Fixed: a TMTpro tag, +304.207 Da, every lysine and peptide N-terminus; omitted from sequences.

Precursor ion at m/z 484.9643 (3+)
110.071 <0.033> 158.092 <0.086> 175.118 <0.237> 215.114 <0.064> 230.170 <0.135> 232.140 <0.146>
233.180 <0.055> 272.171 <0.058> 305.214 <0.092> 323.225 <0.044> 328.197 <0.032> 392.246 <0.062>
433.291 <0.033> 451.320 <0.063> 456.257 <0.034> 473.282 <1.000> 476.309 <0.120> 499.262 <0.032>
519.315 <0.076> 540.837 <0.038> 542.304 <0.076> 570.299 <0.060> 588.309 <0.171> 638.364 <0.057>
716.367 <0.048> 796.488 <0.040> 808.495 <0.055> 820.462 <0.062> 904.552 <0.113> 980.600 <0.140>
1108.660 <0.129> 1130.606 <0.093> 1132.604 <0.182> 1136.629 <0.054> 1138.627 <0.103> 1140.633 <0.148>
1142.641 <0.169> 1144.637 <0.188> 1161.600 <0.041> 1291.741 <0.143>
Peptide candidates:
* KQN[Deamidated]GAIGR (prob. 99%)
Mods: deamidation on N3
Molecular formula: C50[13C]14H111N15[15N]4O18
Bonds covered: 7 of 7
Protein match: ATP-dependent RNA helicase DHX15 (Dhx15, O35286)
Precursor neutral mass: 1451.871 Da
Order taken from the database: none
Peaks accounted for: y1 +R at 175.118, y2 +G at 232.140, y5 +GAI at 473.282, y6 +N[Deamidated] at 588.309, y7 +Q at 716.367, b2^2 +KQ at 433.291, b3 +N[Deamidated] at 980.600, b4^2 +G at 519.315, b5 +A at 1108.660, y1-17 at 158.092, y2-17 at 215.114, y3-17 at 328.197, y5-17 at 456.257, tag ion at 305.214

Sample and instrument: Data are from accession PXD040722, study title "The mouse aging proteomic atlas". Sample species: Mus musculus. Sample conditions: strain: C57BL/6J; genotype: wild type; mixed in run: ages 6, 15, 24 and 30 months. Protease: trypsin. Instrument used: Orbitrap Fusion Lumos.